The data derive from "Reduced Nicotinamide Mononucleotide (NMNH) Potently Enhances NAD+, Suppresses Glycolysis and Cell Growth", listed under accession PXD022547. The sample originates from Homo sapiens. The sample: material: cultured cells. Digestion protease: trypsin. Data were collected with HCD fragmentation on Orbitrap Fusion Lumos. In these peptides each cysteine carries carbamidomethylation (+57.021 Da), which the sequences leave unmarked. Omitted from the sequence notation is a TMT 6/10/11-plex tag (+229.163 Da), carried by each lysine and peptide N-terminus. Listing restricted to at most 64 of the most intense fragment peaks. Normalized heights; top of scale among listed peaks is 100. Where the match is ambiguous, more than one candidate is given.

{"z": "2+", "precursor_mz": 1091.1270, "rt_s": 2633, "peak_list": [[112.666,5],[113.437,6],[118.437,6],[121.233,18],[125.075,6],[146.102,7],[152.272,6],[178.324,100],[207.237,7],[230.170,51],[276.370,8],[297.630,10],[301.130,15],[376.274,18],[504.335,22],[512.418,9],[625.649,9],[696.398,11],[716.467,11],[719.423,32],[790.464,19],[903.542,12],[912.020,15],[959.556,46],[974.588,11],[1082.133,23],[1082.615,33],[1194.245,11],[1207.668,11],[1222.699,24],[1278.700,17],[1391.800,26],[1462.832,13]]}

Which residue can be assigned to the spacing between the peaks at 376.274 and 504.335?
Observed 128.061, residue mass 128.059, matched to glutamine (Q).

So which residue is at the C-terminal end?
Lysine, symbol K.

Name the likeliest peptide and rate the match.
EKQDTFALASQQK
Match confidence: confident, 99%

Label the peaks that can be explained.
230.17: whole tag
376.27: y1
504.34: y2
696.40: b8 2+
716.47: b2
719.42: y4
790.46: y5
903.54: y6
912.02: y12 2+
959.56: b4
974.59: y7
1082.13: prec-H2O 2+
1082.62: prec-NH3 2+
1207.67: b6
1222.70: y9
1278.70: b7
1391.80: b8
1462.83: b9

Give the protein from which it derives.
3-ketoacyl-CoA thiolase, peroxisomal (ACAA1, P09110), residues 197 to 209.

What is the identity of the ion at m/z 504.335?
The m/z 504.335 peak is y2, meaning the last 2 residues (QK), charge 1+.

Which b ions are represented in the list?
b2, b4, b6, b7, b8 and b9.

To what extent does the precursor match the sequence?
That is an error of -0.7 ppm, since the calculated m/z is 1091.1278.